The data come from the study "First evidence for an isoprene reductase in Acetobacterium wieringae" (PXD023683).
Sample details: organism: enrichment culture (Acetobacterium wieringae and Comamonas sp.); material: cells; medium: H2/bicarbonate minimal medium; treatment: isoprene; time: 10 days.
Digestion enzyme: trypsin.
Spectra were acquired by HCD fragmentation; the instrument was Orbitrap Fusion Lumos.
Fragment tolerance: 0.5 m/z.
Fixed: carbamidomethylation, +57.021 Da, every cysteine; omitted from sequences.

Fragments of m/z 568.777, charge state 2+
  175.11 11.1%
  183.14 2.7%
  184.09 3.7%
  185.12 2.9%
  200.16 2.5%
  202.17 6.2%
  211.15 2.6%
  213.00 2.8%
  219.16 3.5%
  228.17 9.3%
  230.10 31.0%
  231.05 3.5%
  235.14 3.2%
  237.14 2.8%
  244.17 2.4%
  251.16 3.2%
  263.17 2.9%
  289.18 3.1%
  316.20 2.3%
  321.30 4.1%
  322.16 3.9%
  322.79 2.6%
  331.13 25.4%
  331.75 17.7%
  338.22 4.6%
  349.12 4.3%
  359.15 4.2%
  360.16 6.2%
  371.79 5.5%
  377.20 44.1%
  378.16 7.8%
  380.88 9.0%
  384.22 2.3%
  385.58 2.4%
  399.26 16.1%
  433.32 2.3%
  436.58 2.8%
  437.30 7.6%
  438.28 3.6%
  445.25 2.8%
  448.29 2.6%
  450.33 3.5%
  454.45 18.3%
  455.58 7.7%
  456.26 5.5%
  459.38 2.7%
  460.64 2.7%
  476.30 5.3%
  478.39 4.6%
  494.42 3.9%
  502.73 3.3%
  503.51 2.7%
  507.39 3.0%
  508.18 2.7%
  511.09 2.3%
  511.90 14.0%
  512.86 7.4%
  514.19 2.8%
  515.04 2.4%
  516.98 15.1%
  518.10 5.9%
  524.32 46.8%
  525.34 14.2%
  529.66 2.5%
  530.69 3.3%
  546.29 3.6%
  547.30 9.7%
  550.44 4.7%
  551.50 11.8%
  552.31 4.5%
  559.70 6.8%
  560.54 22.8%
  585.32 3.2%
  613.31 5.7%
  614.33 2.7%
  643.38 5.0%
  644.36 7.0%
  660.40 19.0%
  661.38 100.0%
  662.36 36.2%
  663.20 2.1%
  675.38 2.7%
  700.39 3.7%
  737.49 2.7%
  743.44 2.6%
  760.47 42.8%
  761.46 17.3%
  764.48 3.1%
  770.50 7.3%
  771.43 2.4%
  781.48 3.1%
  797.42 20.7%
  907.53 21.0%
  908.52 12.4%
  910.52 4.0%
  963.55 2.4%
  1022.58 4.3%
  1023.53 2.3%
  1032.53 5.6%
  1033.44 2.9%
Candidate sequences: {"NDFVHSVYR": 0.99}
Modifications: none; Chemical formula: C51H73N15O15; Intensity explained: 61%; Backbone bonds with an ion: 8 of 8; Neutral mass: 1135.539 Da; Order not shown by the fragments: none
Peaks accounted for: y1 (175.11) | a2 (202.17) | b2-NH3 (213.00) | b2 (230.10) | y5++ (331.13) | y2 (338.22) | a3 (349.12) | b3-H2O (359.15) | b3-NH3 (360.16) | b3 (377.20) | b3 iso1 (378.16) | y6++ (380.88) | y3 (437.30) | y7++ (454.45) | b4 (476.30) | y8++ (511.90) | y4 (524.32) | y4 iso1 (525.34) | b5 (613.31) | b5 iso1 (614.33) | y5-H2O (643.38) | y5-NH3 (644.36) | y5 (661.38) | y5 iso1 (662.36) | b6 (700.39) | y6-NH3 (743.44) | y6 (760.47) | y6 iso1 (761.46) | b7-H2O (781.48) | y7 (907.53) | y7 iso1 (908.52) | y8 (1022.58) | y8 iso1 (1023.53)